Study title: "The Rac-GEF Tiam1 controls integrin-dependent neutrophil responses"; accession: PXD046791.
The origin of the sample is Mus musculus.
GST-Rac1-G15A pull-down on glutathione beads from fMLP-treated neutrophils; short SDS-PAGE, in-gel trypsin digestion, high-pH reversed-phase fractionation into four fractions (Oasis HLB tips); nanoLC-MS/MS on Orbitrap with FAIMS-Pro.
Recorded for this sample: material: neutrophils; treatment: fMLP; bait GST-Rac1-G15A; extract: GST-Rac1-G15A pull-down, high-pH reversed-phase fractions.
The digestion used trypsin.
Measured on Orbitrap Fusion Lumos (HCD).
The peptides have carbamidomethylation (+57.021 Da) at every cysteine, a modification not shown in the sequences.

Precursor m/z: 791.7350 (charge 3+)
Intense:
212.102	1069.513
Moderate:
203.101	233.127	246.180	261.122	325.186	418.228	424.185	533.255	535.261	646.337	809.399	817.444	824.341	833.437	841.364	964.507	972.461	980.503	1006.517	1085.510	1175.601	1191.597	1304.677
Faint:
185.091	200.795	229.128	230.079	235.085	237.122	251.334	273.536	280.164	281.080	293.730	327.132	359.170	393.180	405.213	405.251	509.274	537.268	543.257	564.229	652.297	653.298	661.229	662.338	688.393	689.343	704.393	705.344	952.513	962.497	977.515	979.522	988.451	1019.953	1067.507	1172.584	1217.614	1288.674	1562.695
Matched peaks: 246.180: y2; 418.228: y4; 533.255: y5; 646.337: y6; 809.399: y7; 972.461: y8; 1069.513: y9; 535.261: y9^2; 705.344: y12^2; 405.213: b3; 688.393: b6; 817.444: b7; 964.507: b8; 1191.597: b10; 1304.677: b11; 233.127: FP[+15.9949]-CO internal; 261.122: FP[+15.9949] internal; 325.186: NLP internal; 327.132: YY internal; 424.185: PYY internal; 537.268: LPYY internal; 652.297: PYYID internal
Proposed sequence: KFELGLEFP[+15.9949]NLPYYIDGDVK
P(correct): 0.35
Next best: something unlisted - 0.65
Precursor neutral mass: 2372.183 Da